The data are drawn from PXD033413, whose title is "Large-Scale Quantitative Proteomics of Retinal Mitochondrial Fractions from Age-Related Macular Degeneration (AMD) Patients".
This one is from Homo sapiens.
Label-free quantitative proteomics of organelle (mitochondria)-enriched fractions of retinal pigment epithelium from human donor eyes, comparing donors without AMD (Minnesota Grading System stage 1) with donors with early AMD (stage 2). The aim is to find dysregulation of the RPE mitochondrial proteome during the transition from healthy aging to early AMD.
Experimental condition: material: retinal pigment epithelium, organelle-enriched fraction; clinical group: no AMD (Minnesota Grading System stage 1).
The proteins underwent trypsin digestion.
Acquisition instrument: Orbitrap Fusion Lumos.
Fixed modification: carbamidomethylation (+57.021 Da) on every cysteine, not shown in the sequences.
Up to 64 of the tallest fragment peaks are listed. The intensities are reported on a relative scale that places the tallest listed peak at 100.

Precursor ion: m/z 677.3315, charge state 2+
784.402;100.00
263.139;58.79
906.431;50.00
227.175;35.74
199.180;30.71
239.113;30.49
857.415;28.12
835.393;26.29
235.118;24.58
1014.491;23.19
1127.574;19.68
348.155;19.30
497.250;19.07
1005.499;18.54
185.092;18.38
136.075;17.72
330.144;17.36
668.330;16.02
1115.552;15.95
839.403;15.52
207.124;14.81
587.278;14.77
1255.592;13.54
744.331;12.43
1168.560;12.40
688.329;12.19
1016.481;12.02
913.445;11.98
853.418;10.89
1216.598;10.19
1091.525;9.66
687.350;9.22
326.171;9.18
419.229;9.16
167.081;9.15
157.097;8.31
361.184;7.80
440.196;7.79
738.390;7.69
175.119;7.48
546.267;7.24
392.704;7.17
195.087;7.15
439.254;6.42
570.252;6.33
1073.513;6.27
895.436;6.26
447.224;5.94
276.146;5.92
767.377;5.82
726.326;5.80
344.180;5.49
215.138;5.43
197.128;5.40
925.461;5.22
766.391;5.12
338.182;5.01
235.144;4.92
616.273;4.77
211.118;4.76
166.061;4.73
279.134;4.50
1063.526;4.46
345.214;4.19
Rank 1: HTVYDGALPHPF (0.99)
PTMs: none; Calculated mass: 1352.6513 Da; Error: -2.1 ppm; Share of listed intensity explained: 33%; Peptide ends: one end was not made by the enzyme; Order taken from the database: G6-A7, P9-H10, P11-F12
Annotation:
136.075 imm Y
211.118 a2
239.113 b2
263.139 y2
338.182 b3
497.250 y4
546.267 b10^2
616.273 b5
668.330 prec-18^2
726.326 b7-18
738.390 y7
744.331 b7
839.403 b8-18
853.418 y8
857.415 b8
1016.481 y9
1063.526 a10
1073.513 b10-18
1091.525 b10
1115.552 y10
1216.598 y11